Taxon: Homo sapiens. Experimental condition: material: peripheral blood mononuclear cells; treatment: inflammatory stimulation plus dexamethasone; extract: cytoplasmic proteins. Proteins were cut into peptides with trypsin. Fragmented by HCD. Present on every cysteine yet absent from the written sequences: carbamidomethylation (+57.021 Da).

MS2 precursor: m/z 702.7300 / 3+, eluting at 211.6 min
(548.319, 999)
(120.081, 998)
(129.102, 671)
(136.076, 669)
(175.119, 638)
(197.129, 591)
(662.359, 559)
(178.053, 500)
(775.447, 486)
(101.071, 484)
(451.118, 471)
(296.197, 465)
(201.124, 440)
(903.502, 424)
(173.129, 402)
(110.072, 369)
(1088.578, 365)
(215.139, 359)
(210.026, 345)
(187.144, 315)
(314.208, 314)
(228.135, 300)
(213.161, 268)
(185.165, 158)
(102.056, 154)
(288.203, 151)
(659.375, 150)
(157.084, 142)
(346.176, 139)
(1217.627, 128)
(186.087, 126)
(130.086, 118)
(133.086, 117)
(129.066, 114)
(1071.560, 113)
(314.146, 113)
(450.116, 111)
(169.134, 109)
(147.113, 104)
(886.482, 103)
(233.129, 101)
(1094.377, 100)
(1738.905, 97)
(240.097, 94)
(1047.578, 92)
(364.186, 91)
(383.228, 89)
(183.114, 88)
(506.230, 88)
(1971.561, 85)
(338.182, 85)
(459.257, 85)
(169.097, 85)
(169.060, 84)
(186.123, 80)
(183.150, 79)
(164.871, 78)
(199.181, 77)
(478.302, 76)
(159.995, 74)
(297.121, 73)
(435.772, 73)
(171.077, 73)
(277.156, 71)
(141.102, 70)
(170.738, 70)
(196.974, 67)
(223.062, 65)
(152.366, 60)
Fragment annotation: 548.319 = y4+, 136.076 = imm(Y), 175.119 = y1+, 197.129 = b2-H2O+, 662.359 = y5+, 775.447 = y6+, 101.071 = imm(Q), 296.197 = b3-H2O+, 201.124 = internal-TV, 903.502 = y7+, 173.129 = internal-TV-CO, 1088.578 = y9+, 215.139 = b2+, 187.144 = a2+, 314.208 = b3+, 228.135 = internal-VQ, 213.161 = internal-VL, 185.165 = internal-VL-CO, 288.203 = y2+, 659.375 = b6-H2O+, 346.176 = internal-LYS-H2O, 186.087 = internal-QG, 1071.560 = y9-NH3+, 314.146 = internal-QGQ, 886.482 = y7-NH3+, 364.186 = internal-LYS, 183.114 = internal-TV-H2O, 277.156 = internal-LY
Peptide: ITVLYSLVQGQQLNPYLR selected as M+1
Posterior probability: 0.55
Could also be: ITVLYSLVQ(+0.98)GQQLNPYLR (prob. 0.30)
The 1 Da shift has two readings: isotope or deamidation.
Protein match: Ubiquitin-protein ligase E3A (UBE3A, Q05086)
Location: 507-524
Precursor neutral mass: 2105.168 Da (M+1 peak)